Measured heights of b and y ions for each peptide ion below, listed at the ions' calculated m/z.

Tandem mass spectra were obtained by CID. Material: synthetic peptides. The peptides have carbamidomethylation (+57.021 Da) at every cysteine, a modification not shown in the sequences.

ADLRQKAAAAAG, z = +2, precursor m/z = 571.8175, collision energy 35
356.7086 / 2 <b6++>
392.2272 / 3 <b7++>
427.7458 / 7 <b8++>
456.2565 / 2 <b4>
463.2643 / 9 <b9++>
478.7854 / 100 <y10++>
498.7829 / 16 <b10++>
534.3015 / 15 <b11++>
584.3151 / 2 <b5>
712.4100 / 4 <b6>
783.4471 / 4 <b7>
854.4843 / 4 <b8>
925.5214 / 2 <b9>

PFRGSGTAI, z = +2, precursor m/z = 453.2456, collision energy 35
132.1019 / 6 <y1>
203.1390 / 21 <y2>
245.1284 / 1 <b2>
301.6559 / 5 <b6++>
304.1867 / 1 <y3>
352.1797 / 23 <b7++>
387.6983 / 100 <b8++>
401.2296 / 7 <b3>
505.2617 / 2 <y6>
545.2831 / 5 <b5>
602.3045 / 4 <b6>
661.3628 / 8 <y7>
703.3522 / 32 <b7>
774.3893 / 57 <b8>
808.4312 / 3 <y8>

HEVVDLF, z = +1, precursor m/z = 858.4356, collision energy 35
267.1088 / 7 <b2>
366.1772 / 13 <b3>
465.2456 / 17 <b4>
493.2657 / 2 <y4>
580.2725 / 34 <b5>
592.3341 / 4 <y5>
693.3566 / 100 <b6>

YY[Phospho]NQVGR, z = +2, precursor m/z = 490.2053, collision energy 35
175.1190 / 5 <y1>
232.1404 / 58 <y2>
331.2088 / 39 <y3>
407.1003 / 66 <b2>
408.6736 / 9 <y6++>
459.2674 / 21 <y4>
521.1432 / 15 <b3>
573.3104 / 100 <y5>
649.2018 / 27 <b4>
748.2702 / 24 <b5>
805.2916 / 2 <b6>
816.3400 / 24 <y6>

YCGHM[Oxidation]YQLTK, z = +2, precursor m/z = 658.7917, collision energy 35
248.1605 / 14 <y2>
324.1013 / 29 <b2>
361.2445 / 23 <y3>
381.1227 / 6 <b3>
400.2046 / 2 <y6++>
414.6438 / 2 <b6++>
468.7340 / 13 <y7++>
478.6731 / 3 <b7++>
489.3031 / 16 <y4>
497.2448 / 28 <y8++>
518.1816 / 21 <b4>
535.2151 / 3 <b8++>
577.2601 / 49 <y9++>
585.7390 / 7 <b9++>
652.3665 / 24 <y5>
665.2170 / 3 <b5>
799.4019 / 36 <y6>
828.2803 / 10 <b6>
936.4608 / 17 <y7>
956.3389 / 19 <b7>
993.4822 / 100 <y8>
1069.4230 / 25 <b8>
1153.5128 / 4 <y9>
1170.4707 / 18 <b9>

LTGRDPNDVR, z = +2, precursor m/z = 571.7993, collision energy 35
175.1190 / 5 <y1>
272.1605 / 5 <b3>
274.1874 / 77 <y2>
428.2616 / 2 <b4>
543.2885 / 37 <b5>
600.3100 / 34 <y5>
715.3369 / 1 <y6>
869.4112 / 100 <b8>
871.4380 / 4 <y7>
968.4796 / 3 <b9>

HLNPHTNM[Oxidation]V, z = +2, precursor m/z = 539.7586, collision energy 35
251.1503 / 32 <b2>
265.1216 / 7 <y2>
365.1932 / 11 <b3>
379.1646 / 10 <y3>
407.7014 / 14 <b7++>
462.2459 / 21 <b4>
471.2291 / 3 <y8++>
480.2122 / 14 <y4>
481.2191 / 100 <b8++>
599.3049 / 21 <b5>
617.2712 / 18 <y5>
700.3525 / 7 <b6>
714.3239 / 32 <y6>
814.3954 / 14 <b7>
828.3669 / 25 <y7>
941.4509 / 11 <y8>

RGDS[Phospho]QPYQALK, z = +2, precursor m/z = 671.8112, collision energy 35
214.1299 / 12 <b2>
260.1969 / 16 <y2>
312.6105 / 8 <b5++>
329.1568 / 60 <b3>
331.2340 / 35 <y3>
360.2080 / 8 <y6++>
361.1369 / 4 <b6++>
424.2372 / 3 <y7++>
442.6685 / 13 <b7++>
459.2926 / 14 <y4>
496.1552 / 9 <b4>
506.6978 / 12 <b8++>
507.7364 / 19 <y8++>
542.2164 / 33 <b9++>
565.2499 / 4 <y9++>
593.7606 / 10 <y10++>
598.7584 / 12 <b10++>
622.3559 / 99 <y5>
624.2137 / 52 <b5>
719.4086 / 100 <y6>
721.2665 / 3 <b6>
847.4672 / 30 <y7>
884.3298 / 20 <b7>
1012.3884 / 28 <b8>
1014.4656 / 48 <y8>
1083.4255 / 40 <b9>
1129.4926 / 7 <y9>
1186.5140 / 3 <y10>
1196.5095 / 56 <b10>

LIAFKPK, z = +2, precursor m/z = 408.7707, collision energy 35
227.1754 / 27 <b2>
244.1656 / 1 <y2>
295.6867 / 3 <y5++>
298.2125 / 4 <b3>
352.2287 / 5 <y6++>
372.2605 / 2 <y3>
519.3289 / 10 <y4>
573.3759 / 2 <b5>
590.3661 / 100 <y5>
703.4501 / 3 <y6>

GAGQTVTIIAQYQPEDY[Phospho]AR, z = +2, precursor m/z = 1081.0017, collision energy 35
415.1936 / 2 <b5>
489.1857 / 4 <y3>
514.2620 / 2 <b6>
604.2126 / 4 <y4>
615.3097 / 2 <b7>
728.3937 / 7 <b8>
733.2552 / 2 <y5>
824.3743 / 5 <y13++>
830.3080 / 100 <y6>
841.4778 / 10 <b9>
873.9086 / 2 <y14++>
912.5149 / 8 <b10>
924.4324 / 2 <y15++>
958.3666 / 4 <y7>
988.4617 / 2 <y16++>
1016.9724 / 9 <y17++>
1040.5735 / 26 <b11>
1052.4910 / 2 <y18++>
1121.4299 / 40 <y8>
1203.6368 / 21 <b12>
1249.4885 / 4 <y9>
1320.5256 / 56 <y10>
1331.6954 / 39 <b13>
1428.7482 / 1 <b14>
1433.6097 / 43 <y11>
1546.6937 / 6 <y12>
1557.7908 / 3 <b15>
1647.7415 / 15 <y13>
1672.8177 / 1 <b16>
1746.8098 / 2 <y14>
1847.8575 / 2 <y15>
1915.8473 / 2 <b17>
1986.8845 / 1 <b18>